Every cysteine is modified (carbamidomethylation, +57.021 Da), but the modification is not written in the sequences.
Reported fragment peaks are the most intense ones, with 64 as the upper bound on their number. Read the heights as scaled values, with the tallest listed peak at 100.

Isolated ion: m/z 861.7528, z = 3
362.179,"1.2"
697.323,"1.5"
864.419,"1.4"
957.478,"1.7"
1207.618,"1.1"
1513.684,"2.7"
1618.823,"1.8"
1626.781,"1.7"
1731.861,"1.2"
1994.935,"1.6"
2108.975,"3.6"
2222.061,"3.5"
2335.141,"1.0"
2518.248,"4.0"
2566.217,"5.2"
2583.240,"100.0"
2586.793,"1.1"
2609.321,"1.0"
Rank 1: (pyro)-QHILNDM(ox)NPSNLHLFISAYNSR - strong
Modified residues: cyclisation to pyroglutamate on the N-terminus and oxidation on M7
Elemental formula: C113H171N33O35S
Precursor mass error: +1.1 ppm
Share of listed intensity explained: 90%
Cleavages seen: 9 of 21
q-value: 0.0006
From protein: Protein NDRG1 (Ndrg1, Q62433)
Residues: 213-234
Marked peaks:
ion	m/z
b3	362.179
y6	697.323
y8	957.478
y10	1207.618
b13	1513.684
y14	1618.823
b14	1626.781
y17	1994.935
y18	2108.975
y19	2222.061
y20	2335.141
prec	2583.240

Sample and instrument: Sample: Mus musculus. Conditions of this sample: treatment: proximity-dependent biotinylation of Lima1 interactors; extract: anti-biotin antibody enrichment of biotinylated peptides. Protein digestion was performed with trypsin. Tandem mass spectra were obtained on timsTOF Pro. The peak lists were processed by MaxQuant, which moves fragments of known charge to their 1+ m/z.